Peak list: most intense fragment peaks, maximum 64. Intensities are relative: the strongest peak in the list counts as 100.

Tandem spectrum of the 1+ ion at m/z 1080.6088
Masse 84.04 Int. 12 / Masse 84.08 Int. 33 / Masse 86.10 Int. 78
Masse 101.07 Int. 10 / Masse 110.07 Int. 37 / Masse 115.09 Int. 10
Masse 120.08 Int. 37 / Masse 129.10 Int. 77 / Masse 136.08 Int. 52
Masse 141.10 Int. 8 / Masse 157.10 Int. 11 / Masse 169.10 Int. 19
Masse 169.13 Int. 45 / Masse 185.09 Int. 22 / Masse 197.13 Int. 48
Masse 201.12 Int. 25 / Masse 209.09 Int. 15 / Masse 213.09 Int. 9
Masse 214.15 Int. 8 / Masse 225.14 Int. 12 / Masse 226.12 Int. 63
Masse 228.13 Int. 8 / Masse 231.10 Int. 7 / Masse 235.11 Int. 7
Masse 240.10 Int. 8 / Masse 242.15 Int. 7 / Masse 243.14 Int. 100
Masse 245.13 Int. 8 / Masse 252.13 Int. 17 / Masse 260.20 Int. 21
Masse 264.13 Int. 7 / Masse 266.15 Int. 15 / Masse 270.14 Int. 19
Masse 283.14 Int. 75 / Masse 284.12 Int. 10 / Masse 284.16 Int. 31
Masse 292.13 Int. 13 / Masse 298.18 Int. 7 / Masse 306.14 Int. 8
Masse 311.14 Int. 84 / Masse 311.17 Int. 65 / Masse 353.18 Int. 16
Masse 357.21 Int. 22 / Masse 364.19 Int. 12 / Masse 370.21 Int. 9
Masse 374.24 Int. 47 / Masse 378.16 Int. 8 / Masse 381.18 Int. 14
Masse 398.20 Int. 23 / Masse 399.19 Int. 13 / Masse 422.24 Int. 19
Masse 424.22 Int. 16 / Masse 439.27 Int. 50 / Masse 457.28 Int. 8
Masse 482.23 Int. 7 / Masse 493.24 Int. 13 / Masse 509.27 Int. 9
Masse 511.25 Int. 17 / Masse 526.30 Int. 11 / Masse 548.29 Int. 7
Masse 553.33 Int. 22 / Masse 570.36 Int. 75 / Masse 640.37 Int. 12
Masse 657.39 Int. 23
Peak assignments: 311.14: b2+; 86.10: imm L/I; 283.14: a2+; 570.36: y5+; 311.17: int PVN; 136.08: imm Y; 439.27: int PVNK; 374.24: y3+; 120.08: imm F; 84.08: imm K-NH3; 284.16: int SPV; 657.39: y6+; 398.20: int SPVN; 553.33: y5-NH3+; 260.20: y2+; 511.25: b4+; 424.22: b3+; 266.15: int SPV-H2O; 493.24: b4-H2O+; 364.19: int YIS; 640.37: y6-NH3+; 298.18: int ISP
Possible peptides: {"FYISPVNKL": "99%"}
Modified residues: none
Molecular formula: C53H81N11O13
Calculated mass: 1079.6015 Da
Precursor error: -0.0 ppm
Share of listed intensity explained: 50%
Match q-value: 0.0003
Neutral mass: 1079.602 Da
Order taken from the database: F1-Y2, P5-V6, K8-L9

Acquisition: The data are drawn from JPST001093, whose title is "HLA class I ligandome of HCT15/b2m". The sample was sourced from Homo sapiens. Undigested sample; no protease applied. Instrument used: Q Exactive.